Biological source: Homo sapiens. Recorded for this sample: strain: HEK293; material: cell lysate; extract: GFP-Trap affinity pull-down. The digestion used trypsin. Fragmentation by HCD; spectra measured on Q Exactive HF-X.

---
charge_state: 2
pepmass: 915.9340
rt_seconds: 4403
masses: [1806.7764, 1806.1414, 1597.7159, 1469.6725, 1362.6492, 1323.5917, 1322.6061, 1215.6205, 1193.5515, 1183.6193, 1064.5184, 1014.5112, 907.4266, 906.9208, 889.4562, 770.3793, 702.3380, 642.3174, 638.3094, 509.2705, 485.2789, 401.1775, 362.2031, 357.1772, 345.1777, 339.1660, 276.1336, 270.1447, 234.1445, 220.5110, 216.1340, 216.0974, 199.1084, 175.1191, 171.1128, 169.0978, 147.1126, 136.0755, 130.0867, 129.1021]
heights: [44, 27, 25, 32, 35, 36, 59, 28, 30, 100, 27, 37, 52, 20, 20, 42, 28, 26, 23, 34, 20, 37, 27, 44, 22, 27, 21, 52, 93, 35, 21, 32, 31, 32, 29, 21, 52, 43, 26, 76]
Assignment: REDIQQFFEEFQSK (99%)
Backbone bonds with an ion: 9 of 13
Protein match: Putative E3 ubiquitin-protein ligase UBR7 (UBR7, Q8N806)
Position in protein: 399-412
Taxon: Homo sapiens
Fragment ions:
234.1445  y2
129.1021  y1-18
1322.6061  b10
907.4266  prec-17^2
147.1126  y1
357.1772  internal DIQ
770.3793  b6
401.1775  b3
509.2705  y4
1469.6725  b11
216.0974  internal QS
1193.5515  b9
1064.5184  b8
362.2031  y3
130.0867  y1-17
642.3174  b5
1597.7159  b12
638.3094  y5
345.1777  y3-17
216.1340  y2-18
276.1336  internal QF
906.9208  prec-18^2